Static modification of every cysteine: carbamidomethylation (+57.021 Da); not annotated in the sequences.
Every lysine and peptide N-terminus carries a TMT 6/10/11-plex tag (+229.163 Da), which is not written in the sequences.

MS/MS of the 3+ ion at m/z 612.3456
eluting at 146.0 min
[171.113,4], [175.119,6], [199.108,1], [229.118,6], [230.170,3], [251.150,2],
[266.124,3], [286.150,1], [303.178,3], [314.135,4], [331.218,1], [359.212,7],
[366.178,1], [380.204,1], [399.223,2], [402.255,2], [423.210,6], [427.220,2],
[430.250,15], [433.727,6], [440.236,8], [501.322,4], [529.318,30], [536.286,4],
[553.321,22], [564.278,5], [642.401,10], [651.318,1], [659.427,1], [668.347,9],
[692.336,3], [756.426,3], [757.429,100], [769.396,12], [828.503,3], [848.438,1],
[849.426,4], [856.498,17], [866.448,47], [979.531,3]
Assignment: EAVLDVIPTDIHQR
ID confidence: 99%
Elemental formula: C78[13C]4H136N21[15N]O25
Bond coverage: 13 of 13
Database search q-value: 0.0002
Observed mass: 1834.015 Da
Order not shown by the fragments: none
Peak identities:
- b5, 757.429
- y7, 866.448
- b3, 529.318
- y4, 553.321
- b6, 856.498
- b2, 430.250
- y6, 769.396
- b4, 642.401
- y5, 668.347
- y3, 440.236
- b1, 359.212
- y7(2+), 433.727
- internal LD, 229.118
- y1, 175.119
- y3-17, 423.210
- internal PTDIH, 564.278
- y7-17, 849.426
- a3, 501.322
- internal AV, 171.113
- internal PTD, 314.135
- a6, 828.503
- y2, 303.178
- internal HQ, 266.124
- internal PTDIHQ, 692.336
- tag ion, 230.170
- y8, 979.531
- a2, 402.255
- internal AVLD, 399.223
- internal IPTD, 427.220
- internal IH, 251.150
- y7-18, 848.438
- y5-17, 651.318
- y2-17, 286.150
- a1, 331.218
- internal PT, 199.108
- internal DIH, 366.178

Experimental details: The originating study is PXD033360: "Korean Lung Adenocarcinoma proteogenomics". The sample comes from Homo sapiens. Sample conditions: material: lung tissue; clinical group: never-smoker lung adenocarcinoma without EGFR or ALK alteration; extract: tryptic peptides, high-pH reversed-phase fraction, global proteome; fraction: 9. The digesting enzyme was trypsin. Fragmentation was carried out by HCD, with Q Exactive as the instrument.